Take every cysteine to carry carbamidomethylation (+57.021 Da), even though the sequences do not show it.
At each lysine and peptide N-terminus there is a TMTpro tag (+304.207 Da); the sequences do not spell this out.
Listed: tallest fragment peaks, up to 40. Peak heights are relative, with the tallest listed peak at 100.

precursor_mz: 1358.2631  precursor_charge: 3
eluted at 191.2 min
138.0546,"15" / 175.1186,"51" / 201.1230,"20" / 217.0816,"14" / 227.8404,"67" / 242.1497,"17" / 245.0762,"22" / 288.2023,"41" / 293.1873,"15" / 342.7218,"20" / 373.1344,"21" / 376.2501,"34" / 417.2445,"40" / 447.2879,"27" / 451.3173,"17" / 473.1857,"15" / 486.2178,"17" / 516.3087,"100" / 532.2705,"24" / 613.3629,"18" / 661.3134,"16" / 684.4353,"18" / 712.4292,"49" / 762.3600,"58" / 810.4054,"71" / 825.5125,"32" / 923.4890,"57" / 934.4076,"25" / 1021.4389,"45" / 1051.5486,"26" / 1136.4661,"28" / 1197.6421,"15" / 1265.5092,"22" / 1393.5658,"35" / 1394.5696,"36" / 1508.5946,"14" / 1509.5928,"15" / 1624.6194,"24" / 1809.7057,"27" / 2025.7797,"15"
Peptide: AAS[Phospho]PVLQEDIDIEGVQSEGQDNGAEDSGDTEDELR
Assignment confidence: 0.98
Not ruled out: -
Formula: C156[13C]7H260N43[15N]2O74P
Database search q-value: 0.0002
Protein: DNA repair protein XRCC1 (XRCC1, P18887)
Position in protein: 459-493
Protein's organism: Homo sapiens
Neutral mass: 4071.767 Da
Assigned peaks:
ion	m/z
y1	175.1186
internal SE	217.0816
internal LQ	242.1497
internal ED	245.0762
y2	288.2023
internal QED	373.1344
b1	376.2501
y3	417.2445
b2	447.2879
internal EDID	473.1857
internal LQED	486.2178
b3-H3PO4	516.3087
y4	532.2705
b4-H3PO4	613.3629
y5	661.3134
b5-H3PO4	712.4292
y6	762.3600
b5	810.4054
b6-H3PO4	825.5125
b6	923.4890
y8	934.4076
y9	1021.4389
b7	1051.5486
y10	1136.4661
b9-H3PO4	1197.6421
y11	1265.5092
y13	1393.5658
y13 M+1	1394.5696

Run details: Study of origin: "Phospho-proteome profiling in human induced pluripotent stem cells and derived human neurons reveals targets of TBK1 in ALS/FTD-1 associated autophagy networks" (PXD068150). Source organism: Homo sapiens. The sample: method: TMTpro 18-plex, Orbitrap HCD MS2. The digesting enzyme was trypsin. The method of fragmentation was HCD.